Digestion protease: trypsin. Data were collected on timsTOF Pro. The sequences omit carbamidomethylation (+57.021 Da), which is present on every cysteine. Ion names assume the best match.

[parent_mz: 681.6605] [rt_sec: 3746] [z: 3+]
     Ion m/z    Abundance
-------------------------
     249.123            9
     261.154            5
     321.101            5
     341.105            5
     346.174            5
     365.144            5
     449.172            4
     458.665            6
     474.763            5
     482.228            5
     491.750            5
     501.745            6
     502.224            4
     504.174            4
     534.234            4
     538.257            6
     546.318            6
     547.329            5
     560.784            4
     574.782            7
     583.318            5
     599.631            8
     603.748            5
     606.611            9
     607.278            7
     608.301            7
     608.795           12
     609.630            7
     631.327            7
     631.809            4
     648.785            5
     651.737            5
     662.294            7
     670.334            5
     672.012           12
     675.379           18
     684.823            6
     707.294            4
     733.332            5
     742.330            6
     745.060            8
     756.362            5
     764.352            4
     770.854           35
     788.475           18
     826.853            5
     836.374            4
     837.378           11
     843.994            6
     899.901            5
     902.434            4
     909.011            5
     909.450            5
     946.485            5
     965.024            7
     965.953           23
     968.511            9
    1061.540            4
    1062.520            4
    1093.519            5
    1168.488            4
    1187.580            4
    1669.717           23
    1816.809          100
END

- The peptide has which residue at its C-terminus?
  K = lysine.

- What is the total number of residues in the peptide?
  18 residues.

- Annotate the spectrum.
  546.318: y5
675.379: y6
1061.540: y9
574.782: y10++
684.823: y12++
742.330: y13++
770.854: y14++
1669.717: y15
1816.809: y16
733.332: y13-H2O++
826.853: y15-NH3++
899.901: y16-H2O++

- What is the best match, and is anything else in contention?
  ILFEGDGYSEAWEKEAAK
Posterior probability: 99%

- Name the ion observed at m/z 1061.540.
  The ion y9 gives the peak at m/z 1061.540; it corresponds to the last 9 residues (EAWEKEAAK), charge 1+.

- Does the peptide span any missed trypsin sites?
  1 found, after K14.